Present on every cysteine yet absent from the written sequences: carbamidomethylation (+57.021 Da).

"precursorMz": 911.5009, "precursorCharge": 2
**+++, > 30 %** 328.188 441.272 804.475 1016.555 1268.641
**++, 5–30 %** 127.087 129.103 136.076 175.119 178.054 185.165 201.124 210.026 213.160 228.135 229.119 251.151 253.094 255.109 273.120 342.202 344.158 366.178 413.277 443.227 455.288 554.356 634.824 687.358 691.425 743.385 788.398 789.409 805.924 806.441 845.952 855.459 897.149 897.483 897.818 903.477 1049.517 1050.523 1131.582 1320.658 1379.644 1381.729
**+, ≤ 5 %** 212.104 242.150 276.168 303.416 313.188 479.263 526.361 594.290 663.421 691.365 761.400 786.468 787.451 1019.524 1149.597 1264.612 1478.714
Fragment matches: 804.475 [y7+]; 1016.555 [y9+]; 1131.582 [y10+]; 1268.641 [y11+]; 634.824 [y11++]; 1381.729 [y12+]; 691.365 [y12++]; 213.160 [b2+]; 328.188 [b3+]; 441.272 [b4+]; 554.356 [b5+]; 806.441 [b7+]; 789.409 [b14++]; 845.952 [b15++]; 787.451 [y7-NH3+]; 185.165 [a2+]; 413.277 [a4+]; 526.361 [a5+]; 201.124 [internal DI-CO]; 229.119 [internal DI]; 242.150 [internal AGL]; 251.151 [internal LH]; 253.094 [internal HD]; 342.202 [internal DIL]; 366.178 [internal LHD]; 479.263 [internal DILH]
Peptide call: LVDILHDPDQRFAGLL
ID confidence: almost certain, 99%
Modifications: none; Bonds covered: 9 of 15; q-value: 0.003; Protein: Ammonia monooxygenase, subunit B (amoB, A0A0S4KWM9); Residues: 377-392; Organism: Candidatus Nitrospira; Cleavage: one end was not made by the enzyme; Order taken from the database: L1-V2, P8-D9, Q10-G14

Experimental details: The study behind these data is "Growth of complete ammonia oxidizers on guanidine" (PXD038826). The sample comes from Candidatus Nitrospira inopinata. Cells lysed in urea/thiourea, reduced with DTT, alkylated with iodoacetamide, trypsin digested, desalted on C18 ZipTips; nanoLC-MS on Q Exactive HF, Orbitrap MS 350-1550 m/z at 120,000 resolution. The digest was prepared with trypsin. The spectra come from Q Exactive HF, and fragmentation was by HCD.